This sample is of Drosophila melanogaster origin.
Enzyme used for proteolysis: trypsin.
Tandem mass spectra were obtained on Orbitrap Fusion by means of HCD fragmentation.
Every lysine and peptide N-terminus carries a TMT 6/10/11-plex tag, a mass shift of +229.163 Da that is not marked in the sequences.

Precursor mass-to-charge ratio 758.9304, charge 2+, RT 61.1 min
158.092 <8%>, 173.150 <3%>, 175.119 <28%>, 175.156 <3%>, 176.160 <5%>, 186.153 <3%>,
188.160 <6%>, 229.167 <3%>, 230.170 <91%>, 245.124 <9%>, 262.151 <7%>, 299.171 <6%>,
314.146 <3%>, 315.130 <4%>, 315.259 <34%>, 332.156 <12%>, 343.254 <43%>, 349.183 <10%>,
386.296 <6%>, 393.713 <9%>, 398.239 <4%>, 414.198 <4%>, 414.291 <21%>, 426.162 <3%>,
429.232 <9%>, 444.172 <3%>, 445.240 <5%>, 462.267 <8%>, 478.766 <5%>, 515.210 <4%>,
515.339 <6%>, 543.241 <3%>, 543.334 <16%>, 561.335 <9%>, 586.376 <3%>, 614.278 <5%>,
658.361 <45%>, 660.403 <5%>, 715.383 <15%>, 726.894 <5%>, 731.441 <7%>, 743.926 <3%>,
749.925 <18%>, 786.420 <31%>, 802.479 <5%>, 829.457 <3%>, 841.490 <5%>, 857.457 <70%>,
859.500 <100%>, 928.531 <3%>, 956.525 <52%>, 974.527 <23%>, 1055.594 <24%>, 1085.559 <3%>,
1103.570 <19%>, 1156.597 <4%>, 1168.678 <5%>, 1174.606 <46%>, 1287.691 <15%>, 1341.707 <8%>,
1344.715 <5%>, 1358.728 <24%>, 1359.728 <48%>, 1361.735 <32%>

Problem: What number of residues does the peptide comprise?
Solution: Length: 13 residues.

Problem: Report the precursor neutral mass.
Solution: First m/z − 1.00728, then × 2: 1515.846 Da.

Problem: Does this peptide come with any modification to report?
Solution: No, nothing to report.

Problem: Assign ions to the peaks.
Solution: 175.119 y1; 262.151 y2; 349.183 y3; 462.267 y4; 561.335 y5; 660.403 y6; 731.441 y7; 802.479 y8; 859.500 y9; 974.527 y10; 1103.570 y11; 1174.606 y12; 343.254 b1; 414.291 b2; 543.334 b3; 658.361 b4; 715.383 b5; 786.420 b6; 857.457 b7; 956.525 b8; 1055.594 b9; 1168.678 b10; 158.092 y1-17; 245.124 y2-17; 332.156 y3-17; 445.240 y4-17; 841.490 y9-18; 478.766 y10-18^2; 1085.559 y11-18; 1156.597 y12-18; 315.259 a1; 386.296 a2; 515.339 a3; 829.457 a7; 928.531 a8; 749.925 p-18^2; 299.171 internal GAAV; 315.130 internal DGAA; 230.170 intact tag

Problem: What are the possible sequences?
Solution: LAEDGAAVVISSR - 99%

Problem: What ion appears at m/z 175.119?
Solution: The ion y1 gives the peak at m/z 175.119; it corresponds to the last residue (R), charge 1+.

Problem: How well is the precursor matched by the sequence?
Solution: +0.2 ppm, based on a calculated m/z of 758.9303.